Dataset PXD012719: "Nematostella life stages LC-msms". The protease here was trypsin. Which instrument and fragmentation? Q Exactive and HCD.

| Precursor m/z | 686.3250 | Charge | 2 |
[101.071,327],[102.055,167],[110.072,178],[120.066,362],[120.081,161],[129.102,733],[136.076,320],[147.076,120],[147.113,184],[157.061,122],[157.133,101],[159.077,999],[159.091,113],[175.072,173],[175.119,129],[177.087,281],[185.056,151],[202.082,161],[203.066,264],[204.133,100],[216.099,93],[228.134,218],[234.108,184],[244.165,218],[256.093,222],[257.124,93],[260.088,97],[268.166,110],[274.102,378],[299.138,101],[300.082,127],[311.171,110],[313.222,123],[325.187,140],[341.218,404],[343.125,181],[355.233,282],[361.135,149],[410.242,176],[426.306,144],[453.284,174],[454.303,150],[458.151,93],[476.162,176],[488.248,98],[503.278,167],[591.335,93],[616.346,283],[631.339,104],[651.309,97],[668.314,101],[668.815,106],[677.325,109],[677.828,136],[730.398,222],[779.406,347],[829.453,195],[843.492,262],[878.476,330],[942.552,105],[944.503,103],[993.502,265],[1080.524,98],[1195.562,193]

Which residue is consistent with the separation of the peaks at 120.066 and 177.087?
The separation is 57.021, consistent with glycine (G) at residue mass 57.021.

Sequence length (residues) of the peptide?
It has 13 residues.

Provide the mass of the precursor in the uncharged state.
A neutral mass of 1370.635 Da follows from (m/z − 1.00728) × 2.

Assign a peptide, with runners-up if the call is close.
KGPGLYYVDSDGT [confident, 99%]

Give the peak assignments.
* 102.06 = y1-H2O
* 120.07 = y1
* 136.08 = Imm-Y
* 159.08 = y2-H2O
* 177.09 = y2
* 260.09 = int. SDG
* 268.17 = int. PGL
* 274.10 = y3-H2O
* 325.19 = int. GPGL
* 361.14 = y4-H2O
* 453.28 = b5
* 476.16 = y5-H2O
* 488.25 = b9-H2O²⁺
* 616.35 = b6
* 677.33 = precursor-H2O²⁺
* 677.83 = precursor-H2O²⁺ isotope
* 779.41 = b7
* 878.48 = b8
* 993.50 = b9
* 1080.52 = b10
* 1195.56 = b11

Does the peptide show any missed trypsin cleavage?
The chain stayed uncut after K1, which makes 1.